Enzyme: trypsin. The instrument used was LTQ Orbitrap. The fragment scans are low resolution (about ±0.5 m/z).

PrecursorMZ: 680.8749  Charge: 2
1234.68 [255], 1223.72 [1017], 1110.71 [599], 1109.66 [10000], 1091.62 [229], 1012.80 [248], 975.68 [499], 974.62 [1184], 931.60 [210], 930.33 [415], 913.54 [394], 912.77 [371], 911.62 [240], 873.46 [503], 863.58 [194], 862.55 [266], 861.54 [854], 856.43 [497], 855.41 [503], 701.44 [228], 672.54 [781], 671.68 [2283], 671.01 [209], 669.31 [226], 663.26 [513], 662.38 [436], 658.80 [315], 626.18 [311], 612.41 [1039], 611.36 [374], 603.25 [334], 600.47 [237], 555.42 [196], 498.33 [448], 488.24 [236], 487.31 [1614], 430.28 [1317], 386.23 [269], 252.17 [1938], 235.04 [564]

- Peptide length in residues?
  Residue count: 12.

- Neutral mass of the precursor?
  That works out to 1359.735 Da: (m/z − 1.00728) × 2.

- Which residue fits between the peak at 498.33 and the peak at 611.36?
  They sit 113.03 apart, and that matches leucine or isoleucine (L/I) (residue mass 113.08).

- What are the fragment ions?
  235.04,b2-NH3
252.17,b2
498.33,y4
611.36,y5
612.41,y11++
671.68,parent-H2O++
911.62,y8
1091.62,y10-H2O
1109.66,y10
1110.71,y10 isotope
1223.72,y11

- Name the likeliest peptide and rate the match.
    HNPTSNVLFLGR(+6), near certain, 99%

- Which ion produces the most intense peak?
  The peak at m/z 1109.66 is y10: the last 10 residues (PTSNVLFLGR), charge 1+.

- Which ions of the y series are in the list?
  y4, y5, y8, y10 and y11.

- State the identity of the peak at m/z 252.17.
  What appears at m/z 252.17 is b2, namely the first 2 residues (HN), charge 1+.

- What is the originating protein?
  Leukocyte elastase inhibitor A (Serpinb1a, Q9D154), residues 364 to 375.